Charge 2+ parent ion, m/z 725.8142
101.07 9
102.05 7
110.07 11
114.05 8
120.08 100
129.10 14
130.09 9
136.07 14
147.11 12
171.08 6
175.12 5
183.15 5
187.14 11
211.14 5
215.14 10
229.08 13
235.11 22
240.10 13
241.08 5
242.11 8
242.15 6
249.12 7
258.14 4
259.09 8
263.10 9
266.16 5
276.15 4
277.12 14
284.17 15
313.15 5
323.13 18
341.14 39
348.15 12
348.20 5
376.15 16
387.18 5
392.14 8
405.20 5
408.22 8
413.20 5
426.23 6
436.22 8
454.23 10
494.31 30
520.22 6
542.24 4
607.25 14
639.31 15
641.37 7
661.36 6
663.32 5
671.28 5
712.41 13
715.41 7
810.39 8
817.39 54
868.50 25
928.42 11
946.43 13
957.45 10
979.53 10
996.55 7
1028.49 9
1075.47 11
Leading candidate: (+42.01)-ADFEEPLSDEEK, probability 99%
Elemental formula: C62H91N13O27; Calculated mass: 1449.6147 Da; Precursor mass error: -0.6 ppm; Bonds covered: 10 of 11; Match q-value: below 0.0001; Organism: Sparus aurata; Observed mass: 1449.614 Da; Residues whose order the peaks leave open: P6-L7
Peak labels:
102.05 → immonium E
114.05 → b1
120.08 → immonium F
129.10 → y1-H2O
130.09 → y1-NH3
147.11 → y1
229.08 → b2
258.14 → y2-H2O
276.15 → y2
348.15 → a3
376.15 → b3
387.18 → y3-H2O
392.14 → DFE internal
405.20 → y3
413.20 → PLSD internal
520.22 → y4
542.24 → PLSDE internal
607.25 → y5
671.28 → PLSDEE internal
817.39 → y7
928.42 → y8-H2O
946.43 → y8
1075.47 → y9

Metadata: Organism of origin: Sparus aurata. The sample: material: skin mucus; treatment: hypoxia. The digestion used trypsin. The peptides were measured on Q Exactive.